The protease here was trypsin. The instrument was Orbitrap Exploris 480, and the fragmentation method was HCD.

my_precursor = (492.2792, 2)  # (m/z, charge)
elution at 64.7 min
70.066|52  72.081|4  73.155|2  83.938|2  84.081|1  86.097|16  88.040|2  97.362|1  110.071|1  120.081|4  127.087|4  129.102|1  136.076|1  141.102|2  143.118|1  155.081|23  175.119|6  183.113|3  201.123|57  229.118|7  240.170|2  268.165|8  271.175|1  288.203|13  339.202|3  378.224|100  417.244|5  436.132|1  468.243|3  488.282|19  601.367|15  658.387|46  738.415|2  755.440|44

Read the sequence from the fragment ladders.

Precursor record: m/z 492.2792 | charge 2+ | neutral mass 982.544 Da.

y ions in order from the C-terminus, measured from water plus a proton (19.018):
y1 175.119: +156.101 = R
y2 288.203: +113.084 = L/I
y3 417.244: +129.041 = E
y4 488.282: +71.038 = A
y5 601.367: +113.085 = L/I
y6 658.387: +57.020 = G
y7 755.440: +97.053 = P
Intact peptide (MH+) less the final y ion: 228.11 = a gap, perhaps D + L/I, or E + V, or M + P

The steps fix <228.11>PGLAELR, where a mass stands for residues that they leave open. I and L are not distinguished.

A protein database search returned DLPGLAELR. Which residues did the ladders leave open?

228.11 Da is DL, whose residues add up to 228.111.
The whole peptide comes to 982.545 Da, against 982.544 measured.

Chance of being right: 0.99
Fragment ions:
- 70.066: immonium P
- 86.097: immonium L/I
- 88.040: a1
- 127.087: int. PG-CO
- 155.081: int. PG
- 175.119: y1
- 201.123: a2
- 229.118: b2
- 268.165: int. LPG
- 271.175: y2-NH3
- 288.203: y2
- 339.202: int. PGLA
- 378.224: y7++
- 417.244: y3
- 468.243: int. PGLAE
- 488.282: y4
- 601.367: y5
- 658.387: y6
- 738.415: y7-NH3
- 755.440: y7